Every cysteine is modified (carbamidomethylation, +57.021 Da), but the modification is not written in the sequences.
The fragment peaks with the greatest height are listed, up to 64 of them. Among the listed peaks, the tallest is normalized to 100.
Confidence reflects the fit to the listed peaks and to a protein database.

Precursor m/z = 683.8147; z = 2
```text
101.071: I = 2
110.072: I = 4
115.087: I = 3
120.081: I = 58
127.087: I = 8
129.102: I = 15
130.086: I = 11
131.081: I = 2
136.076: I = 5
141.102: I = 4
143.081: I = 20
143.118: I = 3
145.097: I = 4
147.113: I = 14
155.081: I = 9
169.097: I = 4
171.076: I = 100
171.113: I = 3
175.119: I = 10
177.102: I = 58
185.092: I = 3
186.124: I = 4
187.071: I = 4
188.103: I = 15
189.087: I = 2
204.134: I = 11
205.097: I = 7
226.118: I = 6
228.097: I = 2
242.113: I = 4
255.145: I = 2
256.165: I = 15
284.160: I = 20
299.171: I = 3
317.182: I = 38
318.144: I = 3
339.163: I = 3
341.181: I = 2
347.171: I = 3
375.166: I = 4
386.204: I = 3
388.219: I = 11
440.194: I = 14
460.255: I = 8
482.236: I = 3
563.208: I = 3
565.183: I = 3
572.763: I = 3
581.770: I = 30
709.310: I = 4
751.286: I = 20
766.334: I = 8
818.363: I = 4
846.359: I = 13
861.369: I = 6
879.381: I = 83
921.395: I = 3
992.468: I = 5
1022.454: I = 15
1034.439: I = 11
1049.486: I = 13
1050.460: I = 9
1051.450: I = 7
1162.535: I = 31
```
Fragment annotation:
175.119	y_1
879.381	y_7
440.194	y_7(2+)
992.468	y_8
375.166	b_3
766.334	b_6
861.369	y_7-H2O
347.171	a_3
Candidates:
1) KMDIMM[Oxidation]AEPER (50%)
2) KMDIM[Oxidation]MAEPER (30%)
Positional isomers that this scan does not fully resolve.

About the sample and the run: Digested with trypsin. Data were collected on Q Exactive.